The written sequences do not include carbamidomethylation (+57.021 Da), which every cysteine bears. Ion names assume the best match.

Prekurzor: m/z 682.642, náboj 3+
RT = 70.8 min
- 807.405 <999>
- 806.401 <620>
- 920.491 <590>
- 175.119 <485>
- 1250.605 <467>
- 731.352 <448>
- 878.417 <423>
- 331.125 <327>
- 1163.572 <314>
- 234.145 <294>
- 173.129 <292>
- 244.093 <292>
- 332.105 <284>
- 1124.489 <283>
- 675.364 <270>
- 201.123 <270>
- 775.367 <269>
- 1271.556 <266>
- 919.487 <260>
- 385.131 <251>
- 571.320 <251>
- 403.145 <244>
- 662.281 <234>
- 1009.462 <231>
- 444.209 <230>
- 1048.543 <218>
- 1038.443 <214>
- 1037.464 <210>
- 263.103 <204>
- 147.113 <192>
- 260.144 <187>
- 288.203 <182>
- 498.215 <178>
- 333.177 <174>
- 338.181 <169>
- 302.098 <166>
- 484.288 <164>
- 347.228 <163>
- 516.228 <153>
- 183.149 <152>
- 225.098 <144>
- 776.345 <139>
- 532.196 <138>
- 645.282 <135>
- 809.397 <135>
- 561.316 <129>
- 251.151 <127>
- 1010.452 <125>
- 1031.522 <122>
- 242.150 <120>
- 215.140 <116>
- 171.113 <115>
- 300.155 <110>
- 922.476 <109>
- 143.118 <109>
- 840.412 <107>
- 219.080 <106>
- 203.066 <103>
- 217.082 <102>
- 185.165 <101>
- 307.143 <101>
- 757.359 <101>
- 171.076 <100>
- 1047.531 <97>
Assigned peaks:
m/z 731.35: y_6
m/z 878.42: y_7
m/z 234.15: y_2
m/z 1124.49: y_9
m/z 775.37: b_7
m/z 1271.56: y_10
m/z 385.13: internal CSH
m/z 571.32: y_5
m/z 403.15: internal TDDA
m/z 662.28: b_6
m/z 1009.46: y_8
m/z 1037.46: b_9
m/z 147.11: y_1
m/z 260.14: b_2
m/z 498.22: internal CSHI
m/z 338.18: internal SHI
m/z 302.10: internal DDA
m/z 484.29: y_4
m/z 347.23: y_3
m/z 532.20: internal FCSH
m/z 300.16: internal DAL
m/z 757.36: b_7-H2O
Hits:
* MKTDDALFDMFCSHISK, probability 0.99
Modified residues: only the fixed ones | Chemical formula: C88H136N22O28S3 | Matched intensity: 35% | Backbone bonds with an ion: 12 of 16 | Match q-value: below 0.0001 | Organism: Dreissena polymorpha | Order taken from the database: M1-K2, T3-A6
Likely interfering peptide: ISDQIMNCLLR [z=2] - y_1 175.12, b_2 201.12, y_2 288.20, b_4 444.21, y_4 561.32, y_5 675.36, y_6 806.40, y_7 919.49

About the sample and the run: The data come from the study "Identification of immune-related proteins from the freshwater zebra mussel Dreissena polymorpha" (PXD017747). Origin (species): Dreissena polymorpha. The digesting enzyme was trypsin. Run on Q Exactive HF.